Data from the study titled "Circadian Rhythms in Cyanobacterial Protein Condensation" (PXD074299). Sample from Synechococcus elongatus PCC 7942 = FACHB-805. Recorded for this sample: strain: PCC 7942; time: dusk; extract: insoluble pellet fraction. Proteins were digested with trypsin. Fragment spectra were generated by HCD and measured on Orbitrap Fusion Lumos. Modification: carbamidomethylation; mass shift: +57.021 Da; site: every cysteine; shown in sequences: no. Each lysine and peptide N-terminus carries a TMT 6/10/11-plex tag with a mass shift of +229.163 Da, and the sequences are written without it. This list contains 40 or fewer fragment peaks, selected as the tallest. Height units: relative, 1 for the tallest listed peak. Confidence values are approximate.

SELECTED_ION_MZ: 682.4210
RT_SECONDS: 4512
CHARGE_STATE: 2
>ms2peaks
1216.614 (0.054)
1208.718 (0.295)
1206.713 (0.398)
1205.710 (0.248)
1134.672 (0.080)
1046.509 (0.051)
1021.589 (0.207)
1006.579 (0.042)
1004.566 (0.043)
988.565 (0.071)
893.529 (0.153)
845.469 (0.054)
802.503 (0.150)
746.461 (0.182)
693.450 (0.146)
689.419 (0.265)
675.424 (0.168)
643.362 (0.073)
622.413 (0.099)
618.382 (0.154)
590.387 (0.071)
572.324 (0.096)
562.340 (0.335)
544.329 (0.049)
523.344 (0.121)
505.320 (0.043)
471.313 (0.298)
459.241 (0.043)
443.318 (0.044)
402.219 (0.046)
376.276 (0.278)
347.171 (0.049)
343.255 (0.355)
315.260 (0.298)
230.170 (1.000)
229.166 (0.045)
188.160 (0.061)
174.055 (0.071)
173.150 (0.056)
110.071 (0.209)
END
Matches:
- IQFAIGEK (confidence 99%)
Modified residues: only the fixed ones
Molecular formula: C58[13C]8H108N12[15N]2O16
Monoisotopic mass: 1362.8277 Da
Precursor error: -0.2 ppm
Intensity explained: 65%
Backbone bonds with an ion: 7 of 7
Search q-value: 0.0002
Observed mass: 1362.827 Da
Peak annotations:
intact tag 230.170
a1 315.260
b1 343.255
QFA internal 347.171
y1 376.276
a2 443.318
b2 471.313
y2 505.320
y3-H2O 544.329
y3 562.340
a3 590.387
b3 618.382
y4 675.424
b4 689.419
y5 746.461
b5 802.503
y6 893.529
b7 988.565
y7-NH3 1004.566
y7 1021.589